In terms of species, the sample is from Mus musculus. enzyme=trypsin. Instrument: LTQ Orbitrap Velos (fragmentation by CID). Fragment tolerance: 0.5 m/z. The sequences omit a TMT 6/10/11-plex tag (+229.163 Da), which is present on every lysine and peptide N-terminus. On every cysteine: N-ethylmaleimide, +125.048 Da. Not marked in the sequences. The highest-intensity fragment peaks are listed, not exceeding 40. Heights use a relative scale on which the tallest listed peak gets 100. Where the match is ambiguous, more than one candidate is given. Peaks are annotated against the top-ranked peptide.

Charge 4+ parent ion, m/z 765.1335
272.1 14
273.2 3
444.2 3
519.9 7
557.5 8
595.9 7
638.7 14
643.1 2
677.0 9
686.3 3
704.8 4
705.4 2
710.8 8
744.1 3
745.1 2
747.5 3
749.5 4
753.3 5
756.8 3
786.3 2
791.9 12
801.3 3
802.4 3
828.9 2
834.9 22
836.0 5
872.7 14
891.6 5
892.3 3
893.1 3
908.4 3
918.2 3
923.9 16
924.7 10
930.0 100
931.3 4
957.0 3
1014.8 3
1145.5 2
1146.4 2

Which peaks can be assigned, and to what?
638.7 [b13+++], 272.1 [y2], 677.0 [b14+++], 710.8 [b15+++], 801.3 [y7], 1014.8 [b14++], 957.0 [b13++], 444.2 [y4], 1145.5 [y10], 643.1 [b7++]

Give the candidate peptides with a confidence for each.
KDAQM[Oxidation]VHSNALNEDTQDELGDPR [confident, 99%]

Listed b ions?
b7, b13, b14 and b15.

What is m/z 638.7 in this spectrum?
m/z 638.7 corresponds to b13+++, i.e. the first 13 residues (KDAQMVHSNALNE), charge 3+.

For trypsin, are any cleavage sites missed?
The count is 1, after K1.

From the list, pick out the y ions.
y2, y4, y7 and y10.